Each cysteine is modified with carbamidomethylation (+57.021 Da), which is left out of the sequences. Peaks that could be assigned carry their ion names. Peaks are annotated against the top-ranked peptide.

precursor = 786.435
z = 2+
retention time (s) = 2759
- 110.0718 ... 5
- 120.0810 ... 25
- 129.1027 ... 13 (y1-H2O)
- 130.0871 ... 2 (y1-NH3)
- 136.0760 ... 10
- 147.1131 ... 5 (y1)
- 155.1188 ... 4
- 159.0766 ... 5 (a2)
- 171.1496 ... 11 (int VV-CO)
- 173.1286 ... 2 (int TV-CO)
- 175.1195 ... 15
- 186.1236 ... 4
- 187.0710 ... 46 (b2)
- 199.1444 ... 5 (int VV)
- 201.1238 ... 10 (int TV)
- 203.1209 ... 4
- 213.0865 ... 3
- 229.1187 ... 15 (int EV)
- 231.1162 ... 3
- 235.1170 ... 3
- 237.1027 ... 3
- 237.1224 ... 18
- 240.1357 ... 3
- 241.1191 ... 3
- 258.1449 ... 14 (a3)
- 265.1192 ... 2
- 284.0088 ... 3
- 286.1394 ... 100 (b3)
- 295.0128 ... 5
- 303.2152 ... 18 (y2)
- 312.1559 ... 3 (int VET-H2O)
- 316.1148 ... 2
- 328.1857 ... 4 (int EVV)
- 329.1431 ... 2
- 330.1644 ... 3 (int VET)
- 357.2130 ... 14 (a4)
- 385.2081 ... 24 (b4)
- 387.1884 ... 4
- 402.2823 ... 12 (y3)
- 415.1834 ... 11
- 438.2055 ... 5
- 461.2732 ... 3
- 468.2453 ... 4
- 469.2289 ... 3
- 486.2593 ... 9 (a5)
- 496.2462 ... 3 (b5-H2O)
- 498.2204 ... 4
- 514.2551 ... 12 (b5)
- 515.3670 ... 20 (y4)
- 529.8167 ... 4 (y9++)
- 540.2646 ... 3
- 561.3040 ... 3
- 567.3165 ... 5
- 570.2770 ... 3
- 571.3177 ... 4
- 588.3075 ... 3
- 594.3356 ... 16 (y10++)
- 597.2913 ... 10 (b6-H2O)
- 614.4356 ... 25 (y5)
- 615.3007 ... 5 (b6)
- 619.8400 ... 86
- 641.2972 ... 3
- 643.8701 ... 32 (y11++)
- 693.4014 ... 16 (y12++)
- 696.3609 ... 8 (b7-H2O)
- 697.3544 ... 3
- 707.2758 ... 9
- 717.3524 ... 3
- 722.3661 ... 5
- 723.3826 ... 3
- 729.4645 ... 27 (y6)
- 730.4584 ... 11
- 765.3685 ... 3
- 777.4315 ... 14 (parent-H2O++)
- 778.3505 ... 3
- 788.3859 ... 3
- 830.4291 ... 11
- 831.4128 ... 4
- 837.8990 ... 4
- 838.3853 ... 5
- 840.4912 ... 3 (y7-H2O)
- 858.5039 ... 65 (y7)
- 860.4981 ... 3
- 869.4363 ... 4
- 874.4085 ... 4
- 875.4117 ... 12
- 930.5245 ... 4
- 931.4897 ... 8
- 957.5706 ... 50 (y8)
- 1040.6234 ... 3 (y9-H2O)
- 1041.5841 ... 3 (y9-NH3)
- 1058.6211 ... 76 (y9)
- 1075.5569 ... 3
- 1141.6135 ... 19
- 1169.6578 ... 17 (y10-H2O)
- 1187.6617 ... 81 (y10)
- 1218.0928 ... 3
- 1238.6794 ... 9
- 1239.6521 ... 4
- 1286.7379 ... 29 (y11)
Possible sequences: {"GEVVETVEDVIVRK": "99%"}
PTMs: none
Chemical formula: C68H118N18O24
Matched intensity: 68%
Protein's organism: Homo sapiens
Order not fixed by the main ion series: G1-E2

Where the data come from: Material from Homo sapiens was analysed. Digestion enzyme: trypsin. The spectra were recorded with HCD fragmentation.